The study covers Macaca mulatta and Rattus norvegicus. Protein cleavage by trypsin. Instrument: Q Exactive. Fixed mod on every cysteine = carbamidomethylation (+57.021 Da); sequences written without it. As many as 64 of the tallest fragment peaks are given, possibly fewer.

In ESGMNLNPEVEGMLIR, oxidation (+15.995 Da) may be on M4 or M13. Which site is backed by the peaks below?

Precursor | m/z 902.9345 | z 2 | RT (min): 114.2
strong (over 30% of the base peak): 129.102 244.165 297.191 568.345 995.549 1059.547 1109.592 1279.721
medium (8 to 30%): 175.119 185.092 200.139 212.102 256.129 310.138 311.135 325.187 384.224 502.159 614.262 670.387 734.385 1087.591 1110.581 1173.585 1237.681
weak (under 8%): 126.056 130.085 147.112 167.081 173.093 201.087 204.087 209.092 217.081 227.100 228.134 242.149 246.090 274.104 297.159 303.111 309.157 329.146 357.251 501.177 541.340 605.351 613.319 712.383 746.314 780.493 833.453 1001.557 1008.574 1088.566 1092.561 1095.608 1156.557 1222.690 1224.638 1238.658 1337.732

y6 at 734.385, y9 at 1059.547 and y10 at 1173.585 will fit M13 but will not fit M4. The peptide is ESGMNLNPEVEGM(+15.99)LIR, with the modification on M13.

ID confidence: 99%
Explained peaks: y1 (175.119), y6 (734.385), y7 (833.453), y9 (1059.547), y10 (1173.585), b2 (217.081), b3 (274.104), b7 (746.314), y6-CH4SO (670.387), y9-CH4SO (995.549), y10-CH4SO (1109.592), y10-NH3 (1156.557), b5-H2O (501.177), b5-NH3 (502.159), b6-H2O (614.262), int GMN (303.111), int LNP (325.187)